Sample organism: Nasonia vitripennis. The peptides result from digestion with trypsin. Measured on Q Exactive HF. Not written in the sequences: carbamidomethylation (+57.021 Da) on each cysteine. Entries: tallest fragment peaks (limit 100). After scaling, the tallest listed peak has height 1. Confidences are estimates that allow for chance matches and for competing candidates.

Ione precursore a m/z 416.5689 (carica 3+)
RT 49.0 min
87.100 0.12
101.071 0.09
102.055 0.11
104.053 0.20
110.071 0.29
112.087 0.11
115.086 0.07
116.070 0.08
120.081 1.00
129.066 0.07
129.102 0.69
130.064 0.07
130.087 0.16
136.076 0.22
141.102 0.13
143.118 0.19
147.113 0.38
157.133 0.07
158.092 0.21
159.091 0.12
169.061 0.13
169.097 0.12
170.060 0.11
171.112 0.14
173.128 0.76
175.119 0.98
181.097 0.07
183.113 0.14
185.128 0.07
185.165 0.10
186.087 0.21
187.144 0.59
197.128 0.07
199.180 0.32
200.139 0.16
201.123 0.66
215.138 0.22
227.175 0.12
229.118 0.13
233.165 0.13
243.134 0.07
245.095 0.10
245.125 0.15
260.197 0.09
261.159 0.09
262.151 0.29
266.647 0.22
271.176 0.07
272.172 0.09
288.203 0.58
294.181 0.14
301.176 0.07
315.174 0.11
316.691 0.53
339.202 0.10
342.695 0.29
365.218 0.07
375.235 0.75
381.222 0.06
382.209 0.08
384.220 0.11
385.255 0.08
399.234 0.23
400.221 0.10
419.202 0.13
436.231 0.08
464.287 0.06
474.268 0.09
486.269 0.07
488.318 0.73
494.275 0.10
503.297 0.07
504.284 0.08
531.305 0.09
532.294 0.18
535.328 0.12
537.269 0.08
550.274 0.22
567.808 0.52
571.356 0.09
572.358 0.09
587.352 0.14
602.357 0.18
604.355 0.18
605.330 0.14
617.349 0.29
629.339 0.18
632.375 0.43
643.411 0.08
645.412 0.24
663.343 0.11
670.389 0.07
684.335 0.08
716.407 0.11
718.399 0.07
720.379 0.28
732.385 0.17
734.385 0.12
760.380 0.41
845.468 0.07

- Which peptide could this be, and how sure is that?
  IFRDPMIISR (confidence 99%)

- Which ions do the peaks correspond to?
  120.081: imm(F), 175.119: y1, 375.235: y3, 488.318: y4, 567.808: y9 2+, 760.380: b6, 262.151: y2, 266.647: b4 2+, 158.092: y1-NH3, 104.053: imm(M), 629.339: b5, 732.385: a6, 245.125: y2-NH3, 419.202: internal FRD, 233.165: a2, 315.174: b5 2+, 716.407: y6, 112.087: imm(R-NH3), 494.275: y8 2+, 261.159: b2, 301.176: y5-H2O 2+

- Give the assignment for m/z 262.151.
  m/z: 262.151 | Ion: y2 | Description: the last 2 residues (SR), charge 1+

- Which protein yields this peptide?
  AAA+ ATPase domain-containing protein (A0A7M7QEI5), residues 49 to 58; the same sequence is also encoded elsewhere (other genes: 3).

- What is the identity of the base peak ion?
  m/z 120.081 corresponds to imm(F), i.e. the immonium ion of phenylalanine.

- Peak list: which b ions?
  b2, b4, b5 and b6.